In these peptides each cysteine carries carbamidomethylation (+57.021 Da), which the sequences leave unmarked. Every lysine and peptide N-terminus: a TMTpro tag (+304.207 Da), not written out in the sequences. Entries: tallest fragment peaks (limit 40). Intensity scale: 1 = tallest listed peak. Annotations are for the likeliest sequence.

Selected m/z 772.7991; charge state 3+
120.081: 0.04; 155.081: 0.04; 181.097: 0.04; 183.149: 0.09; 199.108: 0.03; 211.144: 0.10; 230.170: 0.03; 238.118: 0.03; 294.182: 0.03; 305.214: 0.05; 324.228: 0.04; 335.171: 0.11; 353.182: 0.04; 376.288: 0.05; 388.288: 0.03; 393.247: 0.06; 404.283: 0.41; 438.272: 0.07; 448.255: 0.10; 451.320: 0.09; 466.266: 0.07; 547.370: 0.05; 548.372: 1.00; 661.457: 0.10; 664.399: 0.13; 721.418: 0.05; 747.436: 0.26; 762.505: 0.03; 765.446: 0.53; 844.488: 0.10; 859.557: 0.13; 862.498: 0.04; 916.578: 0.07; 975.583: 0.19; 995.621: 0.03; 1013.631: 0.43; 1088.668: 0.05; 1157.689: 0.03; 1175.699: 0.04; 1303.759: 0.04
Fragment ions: 548.372 [y2], 765.446 [b4], 1013.631 [y7], 404.283 [b1], 747.436 [b4-H2O], 975.583 [b6], 859.557 [y5], 664.399 [b3], 661.457 [y3], 844.488 [b5-H2O], 211.144 [internal PL], 183.149 [internal PL-CO], 451.320 [y1], 916.578 [y6], 466.266 [internal PGPTL], 376.288 [a1], 1088.668 [b7], 305.214 [whole tag], 324.228 [internal PLL], 353.182 [internal PGPT], 181.097 [internal TP-H2O], 1175.699 [b8], 1303.759 [b9], 155.081 [internal PG], 862.498 [b5], 1157.689 [b8-H2O], 762.505 [y4], 199.108 [internal TP], 995.621 [y7-H2O]
Likeliest peptide: VPYTPLLSQPGPTLPK
Confidence: 99%
Mods: only the fixed ones
Error: +0.2 ppm
Intensity explained: 88%
Bond coverage: 14 of 15
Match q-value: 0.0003
Precursor neutral mass: 2315.375 Da
Residues whose order the peaks leave open: P2-Y3

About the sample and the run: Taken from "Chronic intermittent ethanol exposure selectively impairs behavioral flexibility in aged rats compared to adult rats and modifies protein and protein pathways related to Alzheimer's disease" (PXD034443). Taxonomy: Rattus norvegicus. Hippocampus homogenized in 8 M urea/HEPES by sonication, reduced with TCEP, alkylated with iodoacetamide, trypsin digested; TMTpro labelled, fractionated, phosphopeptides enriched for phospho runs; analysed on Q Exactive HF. Conditions of this sample: material: hippocampus; time: young adult (8 weeks old at start); tmt mix: ethanol gavage and water gavage rats; fraction: 19. The proteins underwent trypsin digestion. The instrument was Q Exactive HF.